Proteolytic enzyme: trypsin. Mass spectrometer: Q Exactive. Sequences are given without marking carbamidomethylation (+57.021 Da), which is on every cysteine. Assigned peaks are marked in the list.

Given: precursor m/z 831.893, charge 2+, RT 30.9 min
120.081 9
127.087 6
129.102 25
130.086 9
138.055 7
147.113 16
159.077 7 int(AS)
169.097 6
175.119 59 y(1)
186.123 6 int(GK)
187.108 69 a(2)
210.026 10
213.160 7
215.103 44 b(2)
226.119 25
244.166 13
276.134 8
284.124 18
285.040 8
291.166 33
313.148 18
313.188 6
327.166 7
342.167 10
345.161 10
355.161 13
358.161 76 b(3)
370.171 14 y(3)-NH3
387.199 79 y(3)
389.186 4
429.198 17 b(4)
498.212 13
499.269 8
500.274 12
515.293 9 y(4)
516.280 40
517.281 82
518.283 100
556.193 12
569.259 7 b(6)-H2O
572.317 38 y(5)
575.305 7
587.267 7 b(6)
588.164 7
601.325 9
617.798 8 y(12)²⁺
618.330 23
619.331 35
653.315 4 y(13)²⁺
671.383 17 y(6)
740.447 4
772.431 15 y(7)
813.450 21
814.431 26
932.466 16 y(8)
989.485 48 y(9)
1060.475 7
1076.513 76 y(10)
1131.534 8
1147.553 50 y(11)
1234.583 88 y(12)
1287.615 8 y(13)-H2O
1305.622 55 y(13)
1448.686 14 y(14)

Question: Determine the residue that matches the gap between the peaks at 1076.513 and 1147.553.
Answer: Taking the difference yields 71.040, in agreement with alanine (A), residue mass 71.037.

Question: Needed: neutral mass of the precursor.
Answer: The neutral mass is 1661.771 Da, from (m/z − 1.00728) × 2.

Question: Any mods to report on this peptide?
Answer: Yes, the following: methylation on E3.

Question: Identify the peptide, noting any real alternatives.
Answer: DVE[Methyl]ASASGCTVGKPDR
How sure: strong
Also possible: none

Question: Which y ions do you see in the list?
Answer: y1, y3, y4, y5, y6, y7, y8, y9, y10, y11, y12, y13 and y14.

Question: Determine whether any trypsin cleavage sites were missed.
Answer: No.

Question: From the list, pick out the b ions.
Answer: b2, b3, b4 and b6.

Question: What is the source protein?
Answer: Transketolase (tkt, Q73N48), residues 546 to 561.